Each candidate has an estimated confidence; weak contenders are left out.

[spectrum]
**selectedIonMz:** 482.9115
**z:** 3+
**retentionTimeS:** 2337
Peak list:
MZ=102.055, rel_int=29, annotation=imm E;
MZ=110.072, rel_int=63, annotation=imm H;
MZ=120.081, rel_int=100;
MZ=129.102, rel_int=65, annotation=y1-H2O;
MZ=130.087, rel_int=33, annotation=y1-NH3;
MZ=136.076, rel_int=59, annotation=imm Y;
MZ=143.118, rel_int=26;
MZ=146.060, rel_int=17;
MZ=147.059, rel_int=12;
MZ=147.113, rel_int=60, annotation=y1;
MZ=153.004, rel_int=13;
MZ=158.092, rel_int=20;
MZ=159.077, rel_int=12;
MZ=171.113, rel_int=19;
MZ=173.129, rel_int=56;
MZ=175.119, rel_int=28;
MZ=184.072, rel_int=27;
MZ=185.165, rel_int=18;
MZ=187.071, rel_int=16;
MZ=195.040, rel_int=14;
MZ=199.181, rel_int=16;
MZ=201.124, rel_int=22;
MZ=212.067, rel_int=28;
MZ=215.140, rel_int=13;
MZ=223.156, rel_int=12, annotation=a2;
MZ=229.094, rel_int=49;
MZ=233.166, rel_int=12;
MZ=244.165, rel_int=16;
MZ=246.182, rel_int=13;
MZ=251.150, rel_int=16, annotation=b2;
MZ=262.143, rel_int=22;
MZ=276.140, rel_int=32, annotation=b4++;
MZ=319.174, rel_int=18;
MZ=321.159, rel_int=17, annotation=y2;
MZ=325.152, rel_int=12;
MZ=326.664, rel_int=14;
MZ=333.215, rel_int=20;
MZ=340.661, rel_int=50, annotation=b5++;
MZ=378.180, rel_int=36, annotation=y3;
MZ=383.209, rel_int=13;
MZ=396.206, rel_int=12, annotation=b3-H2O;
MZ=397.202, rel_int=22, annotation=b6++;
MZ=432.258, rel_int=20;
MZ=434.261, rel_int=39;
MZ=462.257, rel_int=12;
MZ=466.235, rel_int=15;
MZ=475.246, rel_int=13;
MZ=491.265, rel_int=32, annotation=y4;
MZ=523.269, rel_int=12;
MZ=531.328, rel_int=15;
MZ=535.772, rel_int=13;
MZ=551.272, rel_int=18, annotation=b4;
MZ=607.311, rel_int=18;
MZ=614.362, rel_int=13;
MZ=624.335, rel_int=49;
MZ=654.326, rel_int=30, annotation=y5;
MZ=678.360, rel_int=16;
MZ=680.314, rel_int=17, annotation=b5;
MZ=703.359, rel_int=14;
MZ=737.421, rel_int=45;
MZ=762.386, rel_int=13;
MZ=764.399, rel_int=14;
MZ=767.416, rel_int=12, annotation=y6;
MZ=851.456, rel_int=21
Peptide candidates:
- HLYHELYLGC(+71.04)K (confidence 90%)
Bond coverage: 8 of 10
Taxon: Ectocarpus siliculosus
Stretches of unproven order: H1-L2, Y3-H4

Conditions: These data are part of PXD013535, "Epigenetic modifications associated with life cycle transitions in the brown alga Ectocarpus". Sample source (organism): Ectocarpus siliculosus. The sample: strain: Ec32; material: histones from isolated nuclei; extract: acid-extracted histones, SDS-PAGE gel band, protease digest. The digesting enzyme was trypsin. The mass spectrometer used was Q Exactive HF-X, with HCD as the fragmentation method.